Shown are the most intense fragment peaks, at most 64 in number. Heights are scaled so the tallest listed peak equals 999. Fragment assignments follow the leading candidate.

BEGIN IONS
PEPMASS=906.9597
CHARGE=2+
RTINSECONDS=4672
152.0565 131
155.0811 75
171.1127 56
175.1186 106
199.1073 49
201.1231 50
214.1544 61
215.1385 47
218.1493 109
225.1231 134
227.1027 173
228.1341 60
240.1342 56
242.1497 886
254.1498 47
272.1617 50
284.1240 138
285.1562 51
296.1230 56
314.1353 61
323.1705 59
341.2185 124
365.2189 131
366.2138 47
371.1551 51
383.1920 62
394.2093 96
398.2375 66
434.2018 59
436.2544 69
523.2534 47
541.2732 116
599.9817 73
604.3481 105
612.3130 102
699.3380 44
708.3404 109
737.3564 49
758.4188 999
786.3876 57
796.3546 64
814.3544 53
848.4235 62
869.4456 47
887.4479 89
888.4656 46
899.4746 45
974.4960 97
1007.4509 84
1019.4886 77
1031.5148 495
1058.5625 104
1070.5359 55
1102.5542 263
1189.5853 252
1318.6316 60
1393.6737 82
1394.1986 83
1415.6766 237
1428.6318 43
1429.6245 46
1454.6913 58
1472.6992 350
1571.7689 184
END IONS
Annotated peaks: internal GP 155.0811 | internal PE-CO 199.1073 | y_2-NH3 201.1231 | a_2 214.1544 | y_2 218.1493 | b_2-NH3 225.1231 | internal PE 227.1027 | internal QV 228.1341 | internal PAA 240.1342 | b_2 242.1497 | internal VGP 254.1498 | internal GPE 284.1240 | internal QVG 285.1562 | internal PES-H2O 296.1230 | internal PES 314.1353 | internal PGPA 323.1705 | b_3 341.2185 | y_3 365.2189 | internal GPES 371.1551 | internal VGPE 383.1920 | internal PGPAA 394.2093 | b_4 398.2375 | y_4 436.2544 | internal PGPAAF 541.2732 | y_6 604.3481 | y_15-H2O++ 699.3380 | y_15++ 708.3404 | y_8 758.4188 | y_17++ 786.3876 | y_9-H2O 869.4456 | y_10 974.4960 | y_11 1031.5148 | y_12 1102.5542 | y_13 1189.5853 | y_14 1318.6316 | y_15 1415.6766 | y_16-H2O 1454.6913 | y_16 1472.6992 | y_17 1571.7689
Suggested sequence: IQVGPESAGSEPGPAAFAK
Estimated confidence: very strong
Formula: C80H125N21O27
Precursor error: -0.3 ppm
Cleavages seen: 13 of 18
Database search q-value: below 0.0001
Protein: Hydantoin utilization protein, putative (SPO1695, Q5LSS1)
Position in protein: 355-373
Taxon: Ruegeria pomeroyi
Order taken from the database: I1-Q2, S10-E11, P12-G13, P14-A15, A18-K19

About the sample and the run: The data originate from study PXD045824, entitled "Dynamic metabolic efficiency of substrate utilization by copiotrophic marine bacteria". Species listed for the study: Alteromonas macleodii and Ruegeria pomeroyi DSS-3. Recorded for this sample: strain: DSS-3; material: cells; medium: glucose + acetate. The enzyme used for digestion was trypsin. Which instrument? Orbitrap Fusion.